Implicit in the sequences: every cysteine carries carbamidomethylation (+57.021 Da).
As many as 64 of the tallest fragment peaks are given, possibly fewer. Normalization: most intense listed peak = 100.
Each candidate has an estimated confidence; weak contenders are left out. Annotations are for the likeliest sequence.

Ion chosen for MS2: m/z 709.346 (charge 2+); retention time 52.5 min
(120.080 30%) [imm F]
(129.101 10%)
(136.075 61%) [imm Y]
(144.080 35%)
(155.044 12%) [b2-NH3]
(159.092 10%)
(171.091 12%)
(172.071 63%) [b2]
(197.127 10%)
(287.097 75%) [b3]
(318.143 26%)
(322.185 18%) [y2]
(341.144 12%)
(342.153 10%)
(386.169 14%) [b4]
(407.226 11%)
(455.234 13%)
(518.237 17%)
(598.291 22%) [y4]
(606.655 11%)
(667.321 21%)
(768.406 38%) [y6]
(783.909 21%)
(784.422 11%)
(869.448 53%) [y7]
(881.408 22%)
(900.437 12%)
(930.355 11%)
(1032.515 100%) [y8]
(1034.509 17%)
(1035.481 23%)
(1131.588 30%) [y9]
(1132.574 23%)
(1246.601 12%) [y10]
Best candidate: NGDVYTGIFEFR, high
PTMs: none; Elemental formula: C65H92N16O20; Theoretical neutral mass: 1416.6674 Da; Explained intensity: 61%; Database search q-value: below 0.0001; Organism: Caenorhabditis elegans; Measured neutral mass: 1416.677 Da; Residues the ladder does not order: N1-G2, G7-I8, F9-E10, F11-R12

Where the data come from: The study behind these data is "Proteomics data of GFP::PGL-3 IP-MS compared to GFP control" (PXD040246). This sample is of Caenorhabditis elegans origin. Sample conditions: material: embryos; treatment: heat stress (26 °C); extract: GFP-Trap immunoprecipitation. The sample was digested using trypsin. The instrument in this experiment was Orbitrap Exploris 480; ions were fragmented by HCD.